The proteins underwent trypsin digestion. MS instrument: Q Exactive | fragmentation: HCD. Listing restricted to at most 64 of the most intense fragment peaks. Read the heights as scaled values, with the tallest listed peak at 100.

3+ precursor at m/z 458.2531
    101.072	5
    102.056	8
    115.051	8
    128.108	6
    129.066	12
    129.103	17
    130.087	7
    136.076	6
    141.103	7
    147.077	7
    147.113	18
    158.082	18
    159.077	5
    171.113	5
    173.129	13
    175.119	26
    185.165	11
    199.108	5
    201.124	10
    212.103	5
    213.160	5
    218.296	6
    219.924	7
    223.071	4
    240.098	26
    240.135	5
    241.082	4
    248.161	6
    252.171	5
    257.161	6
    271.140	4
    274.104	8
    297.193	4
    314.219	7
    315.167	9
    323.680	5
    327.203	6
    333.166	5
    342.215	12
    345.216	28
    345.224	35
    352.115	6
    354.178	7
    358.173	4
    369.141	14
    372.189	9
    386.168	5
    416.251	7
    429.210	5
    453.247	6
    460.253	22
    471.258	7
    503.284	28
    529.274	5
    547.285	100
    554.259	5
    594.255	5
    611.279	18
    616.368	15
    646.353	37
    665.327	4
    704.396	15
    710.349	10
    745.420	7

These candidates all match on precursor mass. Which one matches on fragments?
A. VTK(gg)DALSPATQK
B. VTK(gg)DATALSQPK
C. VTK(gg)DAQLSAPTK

C. Matched b and y ions: 3 for A, 3 for B and 8 for C.

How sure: high
Fragment matches: 147.113 y1; 248.161 y2; 345.216 y3; 416.251 y4; 503.284 y5; 616.368 y6; 201.124 b2; 315.167 b5++; 129.103 y1-H2O; 130.087 y1-NH3; 327.203 y3-H2O; 173.129 a2; 101.072 imm Q